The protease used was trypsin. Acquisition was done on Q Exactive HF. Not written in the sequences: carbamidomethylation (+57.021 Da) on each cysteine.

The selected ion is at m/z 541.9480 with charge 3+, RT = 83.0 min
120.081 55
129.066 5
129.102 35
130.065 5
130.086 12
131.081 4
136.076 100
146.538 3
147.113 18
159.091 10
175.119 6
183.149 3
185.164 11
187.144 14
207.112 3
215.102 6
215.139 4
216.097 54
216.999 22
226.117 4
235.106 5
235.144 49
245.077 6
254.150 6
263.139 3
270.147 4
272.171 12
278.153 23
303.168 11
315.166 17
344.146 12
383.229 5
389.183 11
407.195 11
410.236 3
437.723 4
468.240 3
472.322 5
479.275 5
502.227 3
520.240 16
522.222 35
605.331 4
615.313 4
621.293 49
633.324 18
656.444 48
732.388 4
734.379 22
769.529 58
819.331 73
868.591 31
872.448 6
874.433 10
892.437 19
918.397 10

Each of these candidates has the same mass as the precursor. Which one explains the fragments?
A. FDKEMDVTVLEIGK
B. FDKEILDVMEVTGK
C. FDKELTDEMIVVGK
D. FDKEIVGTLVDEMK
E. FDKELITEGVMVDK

Answer D: FDKEIVGTLVDEMK. The b and y ion matches total 2 for A, 3 for B, 4 for C, 10 for D and 3 for E.

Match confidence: 0.99
Assigned peaks: 120.081: immonium F, 129.102: y(1)-H2O, 130.086: y(1)-NH3, 147.113: y(1), 235.106: a(2), 278.153: y(2), 344.146: int(VDE), 389.183: y(3)-H2O, 407.195: y(3), 437.723: y(8)-H2O++, 502.227: b(4)-H2O, 520.240: b(4), 522.222: y(4), 605.331: a(5), 615.313: b(5)-H2O, 621.293: y(5), 633.324: b(5), 732.388: b(6), 734.379: y(6), 872.448: b(8)-H2O, 874.433: y(8)-H2O, 892.437: y(8)
Apparently also in the isolation window: TNVLIAAIIR, 2+, precursor 542.35. Ions: 175.119: y(1), 216.097: b(2), 315.166: b(3), 472.322: y(4), 656.444: y(6), 769.529: y(7), 868.591: y(8)